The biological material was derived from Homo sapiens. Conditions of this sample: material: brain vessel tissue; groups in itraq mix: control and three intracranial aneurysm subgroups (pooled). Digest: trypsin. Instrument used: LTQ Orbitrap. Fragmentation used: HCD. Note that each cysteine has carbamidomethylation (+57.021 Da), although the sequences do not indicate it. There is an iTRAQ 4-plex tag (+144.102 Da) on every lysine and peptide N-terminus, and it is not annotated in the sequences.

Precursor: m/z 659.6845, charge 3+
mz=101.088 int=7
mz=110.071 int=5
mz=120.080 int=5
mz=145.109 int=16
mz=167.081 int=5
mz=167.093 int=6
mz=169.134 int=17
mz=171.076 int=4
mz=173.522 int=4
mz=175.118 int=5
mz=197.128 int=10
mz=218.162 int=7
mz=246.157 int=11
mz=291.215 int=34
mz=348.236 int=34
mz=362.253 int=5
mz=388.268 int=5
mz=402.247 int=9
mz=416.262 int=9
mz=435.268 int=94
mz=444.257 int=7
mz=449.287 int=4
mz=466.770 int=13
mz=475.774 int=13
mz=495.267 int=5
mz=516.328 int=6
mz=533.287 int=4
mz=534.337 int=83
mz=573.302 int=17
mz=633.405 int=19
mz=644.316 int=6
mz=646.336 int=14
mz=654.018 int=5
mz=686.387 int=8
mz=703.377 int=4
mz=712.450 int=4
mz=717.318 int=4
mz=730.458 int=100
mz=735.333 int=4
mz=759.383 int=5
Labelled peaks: 291.22 is y1 +K; 475.77 is y5^2+; 533.29 is y6^2+ +D; 646.34 is y8^2+ +PE; 444.26 is b3 +EGL; 573.30 is b4 +E; 686.39 is b5 +L; 402.25 is y4-H2O^2+; 466.77 is y5-H2O^2+; 246.16 is a1; 416.26 is a3; 145.11 is cleaved tag
Match: EGLELPEDEEEKK, 0.99
Modified residues: only the fixed ones
Chemical formula: C77[13C]9H141N18[15N]3O31
Monoisotopic mass: 1976.0315 Da
Explained intensity: 25%
Bond coverage: 6 of 12
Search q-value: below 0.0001
Measured neutral mass: 1976.032 Da
Order not shown by the fragments: E1-L3, P6-E7, E9-K12